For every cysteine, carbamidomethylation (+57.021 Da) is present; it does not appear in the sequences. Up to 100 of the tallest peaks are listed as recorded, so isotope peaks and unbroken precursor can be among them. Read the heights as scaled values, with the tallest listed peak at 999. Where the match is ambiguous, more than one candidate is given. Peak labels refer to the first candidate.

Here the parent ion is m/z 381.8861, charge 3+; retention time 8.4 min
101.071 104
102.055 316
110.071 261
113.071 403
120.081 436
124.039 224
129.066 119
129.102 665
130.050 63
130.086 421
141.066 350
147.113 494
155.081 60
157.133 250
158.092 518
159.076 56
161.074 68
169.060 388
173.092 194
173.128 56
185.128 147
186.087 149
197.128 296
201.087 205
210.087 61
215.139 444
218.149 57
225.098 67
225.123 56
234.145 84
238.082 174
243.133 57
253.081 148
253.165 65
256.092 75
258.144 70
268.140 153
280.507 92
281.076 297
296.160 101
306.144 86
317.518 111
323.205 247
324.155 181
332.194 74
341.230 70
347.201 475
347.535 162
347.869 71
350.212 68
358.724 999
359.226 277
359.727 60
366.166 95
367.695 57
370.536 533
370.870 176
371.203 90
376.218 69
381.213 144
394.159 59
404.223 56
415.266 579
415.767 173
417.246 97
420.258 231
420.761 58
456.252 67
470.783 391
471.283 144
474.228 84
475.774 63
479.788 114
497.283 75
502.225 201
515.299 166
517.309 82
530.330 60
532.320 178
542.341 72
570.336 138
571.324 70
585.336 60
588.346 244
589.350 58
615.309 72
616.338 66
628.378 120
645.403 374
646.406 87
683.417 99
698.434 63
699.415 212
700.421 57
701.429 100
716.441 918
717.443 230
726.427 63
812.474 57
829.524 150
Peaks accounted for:
101.07	immonium Q
102.06	immonium E
129.10	y(1)-H2O
130.09	y(1)-NH3
147.11	y(1)
158.09	a(2)
169.06	b(2)-NH3
186.09	b(2)
258.14	y(2)-NH3
323.21	y(5)²⁺
341.23	int. ALR
350.21	y(6)-NH3²⁺
358.72	y(6)²⁺
359.23	y(6)²⁺+i
359.73	y(6)²⁺+2i
376.22	y(3)
415.27	y(7)²⁺
415.77	y(7)²⁺+i
470.78	y(8)-H2O²⁺
471.28	y(8)-H2O²⁺+i
479.79	y(8)²⁺
532.32	y(4)
628.38	y(5)-NH3
645.40	y(5)
646.41	y(5)+i
698.43	y(6)-H2O
699.42	y(6)-NH3
700.42	y(6)-NH3+i
716.44	y(6)
717.44	y(6)+i
829.52	y(7)
First choice: NAEIALRTQK - 99%
Formula: C48H86N16O16 | Calculated mass: 1142.6408 Da | Precursor error: -3.8 ppm | Backbone bonds with an ion: 7 of 9 | Source protein: Nucleoporin p58/p45 (NUP58, Q9BVL2) | Taxon: Homo sapiens

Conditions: organism=Homo sapiens. Sample details: method: Q Exactive, LC-MS/MS. Protein cleavage by trypsin. Precursor fragmentation: HCD.